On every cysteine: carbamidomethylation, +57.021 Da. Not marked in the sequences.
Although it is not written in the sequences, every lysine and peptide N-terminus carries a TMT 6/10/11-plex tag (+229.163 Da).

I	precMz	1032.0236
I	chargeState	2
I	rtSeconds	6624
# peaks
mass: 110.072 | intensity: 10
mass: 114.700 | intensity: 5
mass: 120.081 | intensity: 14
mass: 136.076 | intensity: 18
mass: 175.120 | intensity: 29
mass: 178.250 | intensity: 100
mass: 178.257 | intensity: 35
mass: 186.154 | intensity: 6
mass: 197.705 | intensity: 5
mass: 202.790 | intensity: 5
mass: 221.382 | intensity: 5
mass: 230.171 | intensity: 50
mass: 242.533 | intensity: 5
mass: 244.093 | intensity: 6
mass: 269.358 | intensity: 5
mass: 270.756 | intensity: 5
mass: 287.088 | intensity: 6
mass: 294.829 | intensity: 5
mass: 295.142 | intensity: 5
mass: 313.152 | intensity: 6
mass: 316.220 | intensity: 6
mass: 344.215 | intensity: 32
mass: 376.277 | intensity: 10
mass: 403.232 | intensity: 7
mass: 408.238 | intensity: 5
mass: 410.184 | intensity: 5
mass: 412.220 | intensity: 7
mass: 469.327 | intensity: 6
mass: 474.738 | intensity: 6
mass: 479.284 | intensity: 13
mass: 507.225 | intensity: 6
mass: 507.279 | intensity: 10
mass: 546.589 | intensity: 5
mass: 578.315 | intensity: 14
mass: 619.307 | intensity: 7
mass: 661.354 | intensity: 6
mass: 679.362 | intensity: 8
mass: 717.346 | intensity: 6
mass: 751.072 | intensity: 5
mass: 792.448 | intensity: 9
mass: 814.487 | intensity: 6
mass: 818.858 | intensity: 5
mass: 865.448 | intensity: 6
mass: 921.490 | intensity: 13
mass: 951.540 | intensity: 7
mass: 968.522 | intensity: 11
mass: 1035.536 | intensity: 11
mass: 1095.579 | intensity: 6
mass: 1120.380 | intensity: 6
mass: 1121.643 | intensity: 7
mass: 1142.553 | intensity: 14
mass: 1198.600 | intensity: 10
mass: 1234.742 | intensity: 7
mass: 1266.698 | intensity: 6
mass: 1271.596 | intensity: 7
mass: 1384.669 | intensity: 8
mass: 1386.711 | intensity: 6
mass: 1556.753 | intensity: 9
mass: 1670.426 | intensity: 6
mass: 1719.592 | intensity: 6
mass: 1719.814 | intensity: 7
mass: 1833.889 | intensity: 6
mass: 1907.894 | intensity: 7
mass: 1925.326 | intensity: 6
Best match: NYATLENYFVSEVER, almost certain, 99%
Mods: only the fixed ones | Elemental formula: C90[13C]4H140N21[15N]O30 | Theoretical neutral mass: 2062.0210 Da | Error: +5.6 ppm | Share of listed intensity explained: 44% | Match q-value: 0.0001 | Source protein: ABC transporter related (Dhaf_2922, B8FYM2) | Organism: Desulfitobacterium hafniense | Order taken from the database: F9-V10, S11-E12, V13-E14
What each peak is: imm(F) 120.081 | imm(Y) 136.076 | y1 175.120 | intact tag 230.171 | a1 316.220 | b1 344.215 | y3 403.232 | a2 479.284 | b2 507.279 | b3 578.315 | y5 619.307 | b4-H2O 661.354 | b4 679.362 | b5 792.448 | y7 865.448 | b6 921.490 | b7 1035.536 | y9 1142.553 | b8 1198.600 | y10 1271.596 | y11 1384.669 | y13 1556.753

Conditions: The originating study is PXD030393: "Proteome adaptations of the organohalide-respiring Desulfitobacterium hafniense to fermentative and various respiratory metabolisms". The origin of the sample is Desulfitobacterium hafniense DCB-2. Conditions of this sample: strain: DCB-2; material: cells; extract: OFF-Gel peptide fraction; fraction: 01. enzyme=trypsin. Tandem mass spectra were obtained on Orbitrap Fusion Lumos by means of HCD fragmentation.